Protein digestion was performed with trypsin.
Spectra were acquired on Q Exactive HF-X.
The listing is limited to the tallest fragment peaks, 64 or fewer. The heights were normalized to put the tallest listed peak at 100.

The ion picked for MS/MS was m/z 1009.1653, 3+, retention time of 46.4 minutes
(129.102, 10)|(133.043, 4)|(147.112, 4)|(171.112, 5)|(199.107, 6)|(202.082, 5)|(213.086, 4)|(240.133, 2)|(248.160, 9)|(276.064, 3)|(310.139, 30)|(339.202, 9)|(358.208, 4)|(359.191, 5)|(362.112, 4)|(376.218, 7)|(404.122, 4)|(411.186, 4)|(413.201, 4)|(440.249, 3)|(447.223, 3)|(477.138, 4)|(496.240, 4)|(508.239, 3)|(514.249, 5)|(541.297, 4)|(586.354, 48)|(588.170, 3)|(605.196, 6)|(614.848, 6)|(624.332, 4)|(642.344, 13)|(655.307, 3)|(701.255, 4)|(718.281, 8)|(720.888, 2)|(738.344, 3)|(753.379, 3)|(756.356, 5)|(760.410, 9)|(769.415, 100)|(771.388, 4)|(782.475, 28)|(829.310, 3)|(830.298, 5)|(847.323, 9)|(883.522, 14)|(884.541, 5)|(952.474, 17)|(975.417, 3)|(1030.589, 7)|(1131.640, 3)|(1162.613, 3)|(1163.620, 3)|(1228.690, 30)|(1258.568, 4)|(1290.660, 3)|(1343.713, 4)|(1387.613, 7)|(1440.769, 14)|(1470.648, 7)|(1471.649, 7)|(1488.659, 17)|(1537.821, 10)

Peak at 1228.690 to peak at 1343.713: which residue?
Gap of 115.023 observed, consistent with residue mass 115.027 for aspartate (D).

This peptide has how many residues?
Residues: 27.

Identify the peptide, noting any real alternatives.
#1 SNC[Carbamidomethyl]DQLEKPSVETPPDPTFTPVPIQTK	99%

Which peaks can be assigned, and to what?
147.112: y1, 248.160: y2, 376.218: y3, 586.354: y5, 782.475: y7, 883.522: y8, 1030.589: y9, 1131.640: y10, 1228.690: y11, 614.848: y11^2, 1343.713: y12, 1440.769: y13, 720.888: y13^2, 1537.821: y14, 769.415: y14^2, 202.082: b2, 362.112: b3, 477.138: b4, 605.196: b5, 718.281: b6, 847.323: b7, 975.417: b8, 1258.568: b11, 1387.613: b12, 1488.659: b13, 129.102: y1-H2O, 358.208: y3-H2O, 359.191: y3-NH3, 760.410: y14-H2O^2, 588.170: b5-NH3, 701.255: b6-NH3, 829.310: b7-H2O, 830.298: b7-NH3, 1470.648: b13-H2O, 171.112: internal TP-CO, 199.107: internal TP, 213.086: internal PD, 276.064: internal C[Carbamidomethyl]D, 310.139: internal PPD, 339.202: internal PIQ, 404.122: internal C[Carbamidomethyl]DQ, 411.186: internal TPPD, 413.201: internal PSVE, 440.249: internal PIQT, 447.223: internal PTFT, 508.239: internal PPDPT, 514.249: internal PSVET, 655.307: internal PPDPTF, 133.043: imm C(cam), 1471.649: b13-H2O iso1

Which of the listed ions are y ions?
y1, y2, y3, y5, y7, y8, y9, y10, y11, y12, y13 and y14.